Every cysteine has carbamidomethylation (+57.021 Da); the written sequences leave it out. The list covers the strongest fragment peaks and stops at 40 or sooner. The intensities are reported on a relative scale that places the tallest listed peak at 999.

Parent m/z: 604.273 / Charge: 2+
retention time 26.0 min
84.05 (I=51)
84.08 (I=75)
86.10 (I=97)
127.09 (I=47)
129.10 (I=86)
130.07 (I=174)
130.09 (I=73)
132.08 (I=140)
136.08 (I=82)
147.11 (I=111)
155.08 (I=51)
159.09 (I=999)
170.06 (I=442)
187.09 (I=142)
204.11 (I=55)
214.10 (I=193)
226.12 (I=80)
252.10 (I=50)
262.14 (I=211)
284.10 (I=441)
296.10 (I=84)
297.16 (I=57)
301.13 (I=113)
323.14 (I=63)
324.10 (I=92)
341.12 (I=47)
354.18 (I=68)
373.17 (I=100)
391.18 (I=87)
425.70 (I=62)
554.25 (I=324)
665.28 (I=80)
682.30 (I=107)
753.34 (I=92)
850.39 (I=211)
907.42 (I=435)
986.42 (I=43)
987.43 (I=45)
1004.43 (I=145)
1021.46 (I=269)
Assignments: 147.11 -> y(1) | 262.14 -> y(2) | 391.18 -> y(3) | 554.25 -> y(4) | 682.30 -> y(5) | 753.34 -> y(6) | 850.39 -> y(7) | 425.70 -> y(7)++ | 907.42 -> y(8) | 1021.46 -> y(9) | 301.13 -> b(2) | 129.10 -> y(1)-H2O | 130.09 -> y(1)-NH3 | 373.17 -> y(3)-H2O | 665.28 -> y(5)-NH3 | 1004.43 -> y(9)-NH3 | 284.10 -> b(2)-NH3 | 341.12 -> b(3)-NH3 | 127.09 -> internal GP-CO | 155.08 -> internal GP | 226.12 -> internal GPA | 297.16 -> internal PAQ | 354.18 -> internal GPAQ | 84.05 -> immonium E-H2O | 84.08 -> immonium K-NH3 | 136.08 -> immonium Y | 159.09 -> immonium W
Peptide: WNGPAQYEDK
Reliability: very strong, 99%
PTMs: none
Monoisotopic mass: 1206.5306 Da
Explained intensity: 74%

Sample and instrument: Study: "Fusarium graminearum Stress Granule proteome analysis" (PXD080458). The sample originates from Fusarium graminearum. Sample conditions: extract: stress granule-enriched fraction. Digested with trypsin. MS/MS acquired on Q Exactive.